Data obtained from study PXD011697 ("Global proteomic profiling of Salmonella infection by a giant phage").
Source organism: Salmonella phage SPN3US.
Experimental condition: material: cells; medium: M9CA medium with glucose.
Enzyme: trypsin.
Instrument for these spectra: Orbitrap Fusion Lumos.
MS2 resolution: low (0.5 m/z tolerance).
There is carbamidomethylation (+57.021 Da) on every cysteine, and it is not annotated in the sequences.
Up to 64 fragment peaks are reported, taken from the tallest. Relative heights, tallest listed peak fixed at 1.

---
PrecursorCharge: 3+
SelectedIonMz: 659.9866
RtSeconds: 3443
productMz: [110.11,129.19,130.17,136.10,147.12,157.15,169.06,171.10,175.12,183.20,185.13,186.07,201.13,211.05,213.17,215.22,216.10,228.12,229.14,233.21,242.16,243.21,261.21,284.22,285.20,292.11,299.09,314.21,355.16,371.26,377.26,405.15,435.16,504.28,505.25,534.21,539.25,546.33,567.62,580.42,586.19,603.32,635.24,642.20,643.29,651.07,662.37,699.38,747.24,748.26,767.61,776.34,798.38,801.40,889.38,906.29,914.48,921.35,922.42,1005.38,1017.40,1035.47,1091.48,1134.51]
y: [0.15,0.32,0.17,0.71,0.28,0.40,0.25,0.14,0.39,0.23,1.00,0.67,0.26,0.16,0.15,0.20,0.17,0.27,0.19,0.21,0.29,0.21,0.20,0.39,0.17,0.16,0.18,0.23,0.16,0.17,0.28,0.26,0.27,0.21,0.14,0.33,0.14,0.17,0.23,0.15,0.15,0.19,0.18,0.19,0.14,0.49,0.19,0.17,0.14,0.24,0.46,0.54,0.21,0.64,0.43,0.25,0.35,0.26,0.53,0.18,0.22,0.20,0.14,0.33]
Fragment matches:
| m/z | ion |
|---|---|
| 136.10 | imm Y |
| 157.15 | y1-18 |
| 169.06 | b2-17 |
| 175.12 | y1 |
| 299.09 | b3 |
| 435.16 | y3 |
| 534.21 | y4 |
| 539.25 | b5-17 |
| 662.37 | y5 |
| 776.34 | y6 |
| 798.38 | b7 |
| 889.38 | y7 |
| 1017.40 | y8 |
Candidate: GQIQENQYQLNQVMER
Certainty: near certain
Modifications: none; Precursor error: +0.3 ppm; Share of listed intensity explained: 24%; Backbone bonds with an ion: 9 of 15; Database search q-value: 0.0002